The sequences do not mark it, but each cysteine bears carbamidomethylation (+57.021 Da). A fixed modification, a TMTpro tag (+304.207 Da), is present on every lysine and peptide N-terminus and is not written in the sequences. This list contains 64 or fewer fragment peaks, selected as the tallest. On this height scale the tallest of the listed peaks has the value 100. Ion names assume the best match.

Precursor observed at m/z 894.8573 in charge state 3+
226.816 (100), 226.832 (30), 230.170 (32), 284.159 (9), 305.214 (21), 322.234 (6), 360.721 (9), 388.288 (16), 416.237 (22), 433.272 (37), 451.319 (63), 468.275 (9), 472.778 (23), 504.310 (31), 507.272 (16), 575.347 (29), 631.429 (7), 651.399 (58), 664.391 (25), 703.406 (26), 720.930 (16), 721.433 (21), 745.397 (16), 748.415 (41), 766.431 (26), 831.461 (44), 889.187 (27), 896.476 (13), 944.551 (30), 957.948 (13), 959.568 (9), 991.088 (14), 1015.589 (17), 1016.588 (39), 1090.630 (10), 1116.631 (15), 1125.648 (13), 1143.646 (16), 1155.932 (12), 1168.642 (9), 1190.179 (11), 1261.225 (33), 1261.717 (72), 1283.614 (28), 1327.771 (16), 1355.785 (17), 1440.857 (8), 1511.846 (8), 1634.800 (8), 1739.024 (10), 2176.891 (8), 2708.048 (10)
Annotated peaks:
- y_1, 451.319
- y_3, 651.399
- y_4, 766.431
- y_6, 1327.771
- y_6++, 664.391
- y_7, 1440.857
- y_7++, 720.930
- y_10, 1739.024
- y_15++, 1125.648
- b_1, 433.272
- b_2, 504.310
- b_3, 575.347
- b_4, 703.406
- b_5, 831.461
- b_6, 944.551
- b_7, 1015.589
- b_8, 1143.646
- b_10, 1355.785
- b_13++, 1016.588
- b_15++, 1116.631
- y_4-H2O, 748.415
- parent-NH3+++, 889.187
- whole tag, 305.214
- y_7++ isotope, 721.433
Shortlist:
- QAAQQLAQVLKEDAEK - 99%
Modifications: only the fixed ones
Elemental formula: C99[13C]21H203N25[15N]6O36
Theoretical neutral mass: 2681.5534 Da
Mass error: -1.2 ppm
Explained intensity: 54%
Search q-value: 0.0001
Species: Bdellovibrio bacteriovorus
Observed mass: 2681.550 Da

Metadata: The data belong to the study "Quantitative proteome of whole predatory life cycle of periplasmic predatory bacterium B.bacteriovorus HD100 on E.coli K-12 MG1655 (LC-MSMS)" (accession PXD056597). The sample under study is from Bdellovibrio bacteriovorus HD100. Recorded for this sample: strain: HD100 and K-12 MG1655; material: cell pellet; genotype: wild type; medium: Ca/HEPES buffer. The proteins had been digested by trypsin. Spectra were acquired on Orbitrap Fusion Lumos.